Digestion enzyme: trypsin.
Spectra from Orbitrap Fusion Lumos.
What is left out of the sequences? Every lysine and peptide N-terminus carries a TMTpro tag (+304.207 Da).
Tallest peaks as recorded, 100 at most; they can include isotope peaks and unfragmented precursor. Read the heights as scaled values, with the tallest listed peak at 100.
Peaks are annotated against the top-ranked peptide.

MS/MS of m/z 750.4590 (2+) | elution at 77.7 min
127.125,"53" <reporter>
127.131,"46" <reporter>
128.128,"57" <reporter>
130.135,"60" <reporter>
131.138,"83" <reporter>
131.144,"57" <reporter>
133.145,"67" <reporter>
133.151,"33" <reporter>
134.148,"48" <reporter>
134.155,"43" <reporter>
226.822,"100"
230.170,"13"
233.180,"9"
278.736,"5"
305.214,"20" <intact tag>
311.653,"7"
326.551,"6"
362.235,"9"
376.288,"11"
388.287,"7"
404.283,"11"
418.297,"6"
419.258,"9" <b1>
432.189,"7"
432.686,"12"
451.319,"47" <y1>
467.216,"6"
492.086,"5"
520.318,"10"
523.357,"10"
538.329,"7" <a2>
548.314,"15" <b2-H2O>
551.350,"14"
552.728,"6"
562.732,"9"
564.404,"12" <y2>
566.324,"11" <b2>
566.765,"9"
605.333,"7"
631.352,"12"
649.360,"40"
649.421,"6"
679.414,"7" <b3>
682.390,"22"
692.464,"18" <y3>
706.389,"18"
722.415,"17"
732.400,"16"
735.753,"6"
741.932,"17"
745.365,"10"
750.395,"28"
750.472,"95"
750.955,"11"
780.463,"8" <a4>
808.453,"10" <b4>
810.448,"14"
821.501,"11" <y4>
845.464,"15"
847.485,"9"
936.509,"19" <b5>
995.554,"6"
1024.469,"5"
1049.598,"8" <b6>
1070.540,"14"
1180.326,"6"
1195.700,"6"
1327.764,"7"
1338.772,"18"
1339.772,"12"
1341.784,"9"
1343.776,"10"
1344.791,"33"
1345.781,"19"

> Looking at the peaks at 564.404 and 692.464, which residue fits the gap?
The gap equals 128.060 and corresponds to glutamine (Q), which has a residue mass of 128.059.

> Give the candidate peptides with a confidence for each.
NFLEQLK [99%]

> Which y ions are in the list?
y1, y2, y3 and y4.

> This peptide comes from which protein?
UvrABC system protein A (uvrA, A0A162GB96), residues 68 to 74 (shared; other genes: 1).

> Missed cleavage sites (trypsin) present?
None.